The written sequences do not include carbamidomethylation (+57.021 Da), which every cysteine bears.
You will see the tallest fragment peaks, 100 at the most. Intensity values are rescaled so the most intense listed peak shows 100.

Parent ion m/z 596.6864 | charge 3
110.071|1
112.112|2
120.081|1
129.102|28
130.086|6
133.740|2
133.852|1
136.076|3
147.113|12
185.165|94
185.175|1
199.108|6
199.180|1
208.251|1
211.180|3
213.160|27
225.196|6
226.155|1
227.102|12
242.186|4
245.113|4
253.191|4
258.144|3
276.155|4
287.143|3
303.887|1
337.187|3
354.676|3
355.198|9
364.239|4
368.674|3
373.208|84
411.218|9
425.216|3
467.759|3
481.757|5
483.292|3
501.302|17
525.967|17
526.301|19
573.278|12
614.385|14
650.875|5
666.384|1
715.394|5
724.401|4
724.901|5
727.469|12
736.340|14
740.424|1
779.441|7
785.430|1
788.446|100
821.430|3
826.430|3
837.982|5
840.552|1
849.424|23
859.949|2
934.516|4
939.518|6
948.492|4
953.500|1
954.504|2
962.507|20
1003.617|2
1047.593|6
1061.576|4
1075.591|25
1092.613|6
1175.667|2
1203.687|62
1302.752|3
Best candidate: IVPFRGDYLLLKPEK
Match probability: 0.99
Alternative assignments: none in contention
Modifications: none
Chemical formula: C86H138N20O21
Theoretical neutral mass: 1787.0345 Da
Matched intensity: 68%
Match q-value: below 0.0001
Taxon: Homo sapiens
Precursor neutral mass: 1787.037 Da
Assigned peaks:
y13^2+	788.446
a2	185.165
y3	373.208
y1-H2O	129.102
b2	213.160
y13^3+ 13C	526.301
y4	501.302
y13^3+	525.967
internal-PFRGDY	736.340
y5	614.385
internal-PE	227.102
y1	147.113
internal-PFRGD	573.278
y6	727.469
y3-H2O	355.198
y13-H2O^2+	779.441
internal-PE-CO	199.108
y1-NH3	130.086
y14^2+	837.982
y2	276.155
internal-LK	242.186
y6^2+	364.239
b9	1061.576
b8	948.492
Imm-Y	136.076
y4-H2O	483.292
y2-H2O	258.144
y10	1175.667
y8	1003.617
y7	840.552
Imm-F	120.081
internal-KP	226.155
y11^2+	666.384
b7	785.430

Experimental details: Species sampled: Homo sapiens. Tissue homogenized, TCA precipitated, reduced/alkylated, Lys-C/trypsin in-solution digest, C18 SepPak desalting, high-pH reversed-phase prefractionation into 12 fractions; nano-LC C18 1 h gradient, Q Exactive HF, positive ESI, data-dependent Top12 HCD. Experimental condition: material: right atrium biopsy; clinical group: mitral valve regurgitation; fraction: 6. The digest was prepared with trypsin. The method of fragmentation was HCD.